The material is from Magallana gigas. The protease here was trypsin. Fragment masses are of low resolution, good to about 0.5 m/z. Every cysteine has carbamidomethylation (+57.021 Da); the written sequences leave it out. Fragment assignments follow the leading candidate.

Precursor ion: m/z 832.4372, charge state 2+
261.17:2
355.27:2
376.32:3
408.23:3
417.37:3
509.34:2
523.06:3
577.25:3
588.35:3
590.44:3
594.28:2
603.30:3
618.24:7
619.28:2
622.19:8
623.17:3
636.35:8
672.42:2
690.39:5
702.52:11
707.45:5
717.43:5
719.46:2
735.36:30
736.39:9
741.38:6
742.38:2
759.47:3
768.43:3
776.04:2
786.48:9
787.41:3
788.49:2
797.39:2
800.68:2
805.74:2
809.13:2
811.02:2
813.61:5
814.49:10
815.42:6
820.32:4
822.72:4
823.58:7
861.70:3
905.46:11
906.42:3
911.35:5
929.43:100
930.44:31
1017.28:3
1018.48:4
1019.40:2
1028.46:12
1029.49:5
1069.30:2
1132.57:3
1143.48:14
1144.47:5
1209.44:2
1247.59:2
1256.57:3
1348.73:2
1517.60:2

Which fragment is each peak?
603.30: y5, 929.43: y8 +PND, 1028.46: y9 +V, 1143.48: y10 +D, 1256.57: y11 +L, 702.52: y12++ +F, 261.17: b2 +IF, 408.23: b3 +F, 636.35: b5 +LD, 735.36: b6 +V, 1247.59: b11, 911.35: y8-H2O, 618.24: b5-H2O, 717.43: b6-H2O, 814.49: b7-H2O, 707.45: a6, 823.58: precursor-H2O++, 736.39: b6 isotope, 930.44: y8 isotope, 1029.49: y9 isotope, 1144.47: y10 isotope

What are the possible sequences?
IFFLDVPNDSVIER - almost certain

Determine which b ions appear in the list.
b2, b3, b5, b6 and b11.

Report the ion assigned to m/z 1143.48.
The peak at m/z 1143.48 is assigned to y10, which represents the last 10 residues (DVPNDSVIER), charge 1+.

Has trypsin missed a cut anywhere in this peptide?
Missed cleavages: none.